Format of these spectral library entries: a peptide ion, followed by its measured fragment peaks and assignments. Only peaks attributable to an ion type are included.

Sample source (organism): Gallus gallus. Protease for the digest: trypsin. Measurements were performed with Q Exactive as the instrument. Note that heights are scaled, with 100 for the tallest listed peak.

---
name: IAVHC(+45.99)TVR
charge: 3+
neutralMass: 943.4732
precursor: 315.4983
mz_array: [110.072, 143.118, 158.093, 171.111, 175.119, 251.052, 257.161, 308.171, 331.149, 375.234, 524.231, 661.296]
intensity_array: [100, 34, 7, 7, 45, 4, 6, 7, 53, 14, 59, 25]
label: ["immonium H", "internal AV-CO", "y1-NH3", "internal AV", "y1", "internal C(+45.99)T", "y2-NH3", "internal AVH", "y5++", "y3", "y4", "y5"]
Confidence in the match: 98%